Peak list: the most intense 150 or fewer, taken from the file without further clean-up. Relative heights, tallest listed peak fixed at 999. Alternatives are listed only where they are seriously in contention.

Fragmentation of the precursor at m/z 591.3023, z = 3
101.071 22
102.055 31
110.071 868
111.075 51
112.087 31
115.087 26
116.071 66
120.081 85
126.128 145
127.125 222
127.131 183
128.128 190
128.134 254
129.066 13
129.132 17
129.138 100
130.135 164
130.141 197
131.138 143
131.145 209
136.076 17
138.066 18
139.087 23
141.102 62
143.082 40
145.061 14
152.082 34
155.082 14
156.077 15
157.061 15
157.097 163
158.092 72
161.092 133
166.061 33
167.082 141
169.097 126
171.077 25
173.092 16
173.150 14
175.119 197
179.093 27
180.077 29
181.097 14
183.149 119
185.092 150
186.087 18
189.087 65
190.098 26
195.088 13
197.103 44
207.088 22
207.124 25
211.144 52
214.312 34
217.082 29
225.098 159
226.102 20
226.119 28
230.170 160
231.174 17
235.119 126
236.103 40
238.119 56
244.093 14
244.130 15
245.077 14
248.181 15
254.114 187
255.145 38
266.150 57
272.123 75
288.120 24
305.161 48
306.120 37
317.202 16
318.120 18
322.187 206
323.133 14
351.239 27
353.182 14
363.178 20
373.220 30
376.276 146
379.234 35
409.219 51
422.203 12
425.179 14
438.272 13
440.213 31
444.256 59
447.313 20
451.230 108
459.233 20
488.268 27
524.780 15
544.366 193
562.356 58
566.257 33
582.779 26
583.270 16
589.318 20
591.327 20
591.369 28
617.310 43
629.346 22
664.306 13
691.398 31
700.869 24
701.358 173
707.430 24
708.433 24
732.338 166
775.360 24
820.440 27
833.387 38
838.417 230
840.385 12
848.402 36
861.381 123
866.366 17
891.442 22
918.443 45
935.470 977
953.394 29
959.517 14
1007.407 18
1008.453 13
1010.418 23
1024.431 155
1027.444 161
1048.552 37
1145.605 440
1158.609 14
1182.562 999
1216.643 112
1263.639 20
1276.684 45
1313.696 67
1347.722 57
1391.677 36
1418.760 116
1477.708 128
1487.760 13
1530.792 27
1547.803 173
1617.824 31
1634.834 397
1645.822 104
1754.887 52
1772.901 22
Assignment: HSEAATAQREEWK[+229.1629]
Probability correct: 99%
PTMs: a TMT 6/10/11-plex tag on K13; Molecular formula: C73[13C]4H119N22[15N]O25; Theoretical neutral mass: 1770.8852 Da; Share of listed intensity explained: 37%; Backbone bonds with an ion: 9 of 12; Protein: Heterogeneous nuclear ribonucleoprotein D0 (HNRNPD, Q14103); Position in protein: 86-98; Residues the ladder does not order: T6-R9
Annotation:
101.071 immonium Q
102.055 immonium E
110.071 immonium H
111.075 immonium H 13C
112.087 immonium R-NH3
126.128 tag reporter
127.125 tag reporter
127.131 tag reporter
128.128 tag reporter
128.134 tag reporter
129.132 tag reporter
129.138 tag reporter
130.135 tag reporter
130.141 tag reporter
131.138 tag reporter
131.145 tag reporter
197.103 a2+
207.088 b2-H2O+
225.098 b2+
226.102 b2+ 13C
226.119 internal-AAT-H2O
230.170 intact tag
231.174 intact tag 13C
244.130 internal-AAT
254.114 internal-EAA-H2O
272.123 internal-EAA
288.120 internal-SEA
376.276 y1+
425.179 b4+
562.356 y2+
691.398 y3+
820.440 y4+
959.517 y5-NH3+
1158.609 y7-NH3+
1276.684 y8+
1347.722 y9+
1418.760 y10+
1547.803 y11+
1634.834 y12+

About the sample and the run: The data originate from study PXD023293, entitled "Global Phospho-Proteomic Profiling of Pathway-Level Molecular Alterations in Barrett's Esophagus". The sample was prepared from Homo sapiens. Sample details: material: esophageal biopsy; multiplexed: Barrett's esophagus, paired adjacent normal and non-Barrett's control biopsies. Cleavage enzyme: trypsin. Instrument: Q Exactive HF-X. These are deconvoluted peaks, so an ion of higher charge, the precursor included, can appear at its 1+ m/z.